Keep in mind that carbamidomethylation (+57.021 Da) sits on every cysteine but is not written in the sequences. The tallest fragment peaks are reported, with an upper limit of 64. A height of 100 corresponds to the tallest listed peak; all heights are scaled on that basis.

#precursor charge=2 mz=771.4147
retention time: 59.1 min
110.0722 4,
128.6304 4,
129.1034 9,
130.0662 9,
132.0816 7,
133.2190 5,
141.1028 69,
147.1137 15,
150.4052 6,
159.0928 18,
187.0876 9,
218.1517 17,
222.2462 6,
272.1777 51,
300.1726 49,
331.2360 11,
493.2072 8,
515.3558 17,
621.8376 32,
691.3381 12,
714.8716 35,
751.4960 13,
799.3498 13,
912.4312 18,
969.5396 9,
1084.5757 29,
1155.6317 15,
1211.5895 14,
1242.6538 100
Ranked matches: {"IWSADMSHVALLAK": "99%"}
Formula: C70H112N18O19S | Calculated monoisotopic mass: 1540.8072 Da | Mass error: +5.0 ppm | Bond coverage: 10 of 13 | From protein: Coatomer subunit alpha (COPA, P53621) | Residues: 495-508 | Species: Homo sapiens | Observed mass: 1540.815 Da
Assigned peaks: y12 at 1242.6538; a2 at 272.1777; b2 at 300.1726; y13^2 at 714.8716; y12^2 at 621.8376; y10 at 1084.5757; imm. W at 159.0928; y5 at 515.3558; y2 at 218.1517; y11 at 1155.6317; y1 at 147.1137; b11 at 1211.5895; y7 at 751.4960; y3 at 331.2360; y9 at 969.5396; y1-H2O at 129.1034; imm. H at 110.0722

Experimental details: The specimen is from Homo sapiens. How were the ions fragmented? By HCD.